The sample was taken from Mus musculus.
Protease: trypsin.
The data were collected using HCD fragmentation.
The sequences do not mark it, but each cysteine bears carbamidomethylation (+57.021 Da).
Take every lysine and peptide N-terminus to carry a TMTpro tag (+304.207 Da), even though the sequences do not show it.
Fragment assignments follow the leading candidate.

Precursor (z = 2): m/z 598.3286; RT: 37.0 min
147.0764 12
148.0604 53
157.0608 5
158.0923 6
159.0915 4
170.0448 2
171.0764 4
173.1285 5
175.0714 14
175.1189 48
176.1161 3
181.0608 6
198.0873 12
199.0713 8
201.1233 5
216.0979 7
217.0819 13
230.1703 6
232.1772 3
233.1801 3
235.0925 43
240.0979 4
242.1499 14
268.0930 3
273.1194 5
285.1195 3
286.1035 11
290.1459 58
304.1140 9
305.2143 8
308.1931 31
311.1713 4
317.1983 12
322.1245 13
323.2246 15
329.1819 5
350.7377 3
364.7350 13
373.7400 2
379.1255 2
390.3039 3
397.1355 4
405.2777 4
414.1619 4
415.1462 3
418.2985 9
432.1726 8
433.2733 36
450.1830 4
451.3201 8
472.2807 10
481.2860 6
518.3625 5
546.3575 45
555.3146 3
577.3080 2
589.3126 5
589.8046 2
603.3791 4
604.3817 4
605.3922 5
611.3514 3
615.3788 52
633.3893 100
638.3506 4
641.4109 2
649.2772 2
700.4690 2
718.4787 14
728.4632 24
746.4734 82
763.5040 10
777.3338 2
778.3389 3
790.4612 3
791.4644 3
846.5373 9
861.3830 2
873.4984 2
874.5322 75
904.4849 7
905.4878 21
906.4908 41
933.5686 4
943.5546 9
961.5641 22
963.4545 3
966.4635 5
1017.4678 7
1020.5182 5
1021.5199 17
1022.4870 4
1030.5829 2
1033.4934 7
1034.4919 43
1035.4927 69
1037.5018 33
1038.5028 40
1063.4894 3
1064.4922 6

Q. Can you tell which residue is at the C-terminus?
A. Glutamate (E).

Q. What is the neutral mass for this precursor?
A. First m/z − 1.00728, then × 2: 1194.643 Da.

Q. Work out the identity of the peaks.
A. 148.0604 [y(1) +E]; 235.0925 [y(2) +S]; 322.1245 [y(3) +S]; 450.1830 [y(4) +Q]; 433.2733 [b(1) +Q]; 546.3575 [b(2) +L]; 633.3893 [b(3) +S]; 746.4734 [b(4) +L]; 874.5322 [b(5) +Q]; 961.5641 [b(6) +S]; 217.0819 [y(2)-H2O]; 304.1140 [y(3)-H2O]; 432.1726 [y(4)-H2O]; 615.3788 [b(3)-H2O]; 728.4632 [b(4)-H2O]; 943.5546 [b(6)-H2O]; 1030.5829 [b(7)-H2O]; 405.2777 [a(1)]; 518.3625 [a(2)]; 605.3922 [a(3)]; 718.4787 [a(4)]; 846.5373 [a(5)]; 933.5686 [a(6)]; 147.0764 [int(SS-CO)]; 157.0608 [int(SS-H2O)]; 173.1285 [int(LS-CO)]; 175.0714 [int(SS)]; 198.0873 [int(QS-H2O)]; 201.1233 [int(LS)]; 216.0979 [int(QS)]; 242.1499 [int(LQ)]; 311.1713 [int(SLQ-H2O)]; 329.1819 [int(SLQ)]; 305.2143 [cleaved tag]

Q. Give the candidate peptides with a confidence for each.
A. QLSLQSSE
Estimated confidence: firm, 99%